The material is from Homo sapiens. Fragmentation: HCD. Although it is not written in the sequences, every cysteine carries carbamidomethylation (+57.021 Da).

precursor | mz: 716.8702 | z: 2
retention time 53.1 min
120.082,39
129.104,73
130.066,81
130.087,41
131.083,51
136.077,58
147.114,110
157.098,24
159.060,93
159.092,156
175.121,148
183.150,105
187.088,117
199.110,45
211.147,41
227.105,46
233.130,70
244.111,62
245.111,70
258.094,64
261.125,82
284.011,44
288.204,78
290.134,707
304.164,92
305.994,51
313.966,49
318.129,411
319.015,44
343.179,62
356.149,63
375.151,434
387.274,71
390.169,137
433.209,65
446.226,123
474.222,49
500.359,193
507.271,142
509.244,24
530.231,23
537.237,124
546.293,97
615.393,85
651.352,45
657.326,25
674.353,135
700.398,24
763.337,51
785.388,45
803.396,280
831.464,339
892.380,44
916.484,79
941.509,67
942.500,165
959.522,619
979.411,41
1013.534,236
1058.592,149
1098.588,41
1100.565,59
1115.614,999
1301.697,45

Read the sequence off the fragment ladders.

The precursor has m/z 716.8702 and charge 2+, which gives a neutral mass of 1431.726 Da.

Take water plus a proton (19.018) as the start and read the y series from the C-terminus:
y1 175.121: +156.103 = R
y2 288.204: +113.083 = L/I
y3 387.274: +99.070 = V
y4 500.359: +113.085 = L/I
y5 615.393: +115.034 = D
y7 831.464: +216.071 = possibly D + T, or E + S (order not shown)
y8 959.522: +128.058 = Q
y9 1058.592: +99.070 = V
y10 1115.614: +57.022 = G
y11 1301.697: +186.083 = W
Remainder from the last y ion to MH+: 131.04 = M

b series, N-terminal residue first, counted from a proton (1.007):
b2 318.129: +317.122 = possibly M + W (order not shown)
b3 375.151: +57.022 = G
b4 474.222: +99.071 = V

That gives MWGVQ{216.071}DLVLR; these steps do not settle the rest. Read L as L or I.

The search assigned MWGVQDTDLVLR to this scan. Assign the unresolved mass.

DT accounts for the 216.071 gap (calc. 216.075).
Calculated mass 1431.718 Da; observed 1431.726 Da.

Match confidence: 99%
Peak annotations: 175.121: y(1), 288.204: y(2), 387.274: y(3), 500.359: y(4), 615.393: y(5), 831.464: y(7), 959.522: y(8), 1058.592: y(9), 1115.614: y(10), 1301.697: y(11), 651.352: y(11)++, 318.129: b(2), 375.151: b(3), 474.222: b(4), 941.509: y(8)-H2O, 942.500: y(8)-NH3, 1098.588: y(10)-NH3, 290.134: a(2), 446.226: a(4), 129.104: internal GV-CO, 157.098: internal GV, 244.111: internal WG, 343.179: internal WGV, 159.092: immonium W
Likely interfering peptide: SAPYEFPEESPIEQLEER/3 at m/z 717.34, with 304.164: y(2), 433.209: y(3), 546.293: y(4), 674.353: y(5), 803.396: y(6), 916.484: y(7), 1013.534: y(8), 1100.565: y(9)